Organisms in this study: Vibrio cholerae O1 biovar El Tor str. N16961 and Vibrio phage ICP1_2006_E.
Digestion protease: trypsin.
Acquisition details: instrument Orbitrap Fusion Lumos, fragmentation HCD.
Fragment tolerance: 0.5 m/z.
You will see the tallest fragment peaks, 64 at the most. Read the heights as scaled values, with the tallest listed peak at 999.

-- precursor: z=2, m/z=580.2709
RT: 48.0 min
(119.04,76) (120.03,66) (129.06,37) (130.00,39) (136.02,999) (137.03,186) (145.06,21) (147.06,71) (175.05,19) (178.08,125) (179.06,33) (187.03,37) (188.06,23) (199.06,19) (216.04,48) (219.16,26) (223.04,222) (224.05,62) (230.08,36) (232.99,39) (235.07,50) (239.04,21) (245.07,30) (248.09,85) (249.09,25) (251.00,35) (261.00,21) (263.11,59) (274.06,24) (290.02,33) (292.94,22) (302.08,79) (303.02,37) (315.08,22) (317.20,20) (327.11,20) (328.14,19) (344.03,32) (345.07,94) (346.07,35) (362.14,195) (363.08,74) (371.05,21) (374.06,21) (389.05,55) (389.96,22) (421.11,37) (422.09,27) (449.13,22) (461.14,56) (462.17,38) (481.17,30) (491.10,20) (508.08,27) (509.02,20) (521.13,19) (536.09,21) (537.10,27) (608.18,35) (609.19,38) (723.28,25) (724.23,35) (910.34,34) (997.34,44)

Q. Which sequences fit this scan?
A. YSGEDFVNTK
Certainty: 0.99

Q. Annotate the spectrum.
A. {"147.06": "y1", "248.09": "y2", "362.14": "y3", "461.14": "y4", "608.18": "y5", "723.28": "y6", "251.00": "b2", "129.06": "y1-18", "130.00": "y1-17", "230.08": "y2-18", "345.07": "y3-17", "232.99": "b2-18", "290.02": "b3-18", "223.04": "a2"}

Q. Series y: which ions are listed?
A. y1, y2, y3, y4, y5 and y6.

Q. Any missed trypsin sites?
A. No, none.

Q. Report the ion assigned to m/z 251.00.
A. That's b2 at m/z 251.00, in other words the first 2 residues (YS), charge 1+.

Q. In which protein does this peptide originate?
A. Putative baseplate component (ORF73, F1D195, Vibrio phage), residues 410 to 419.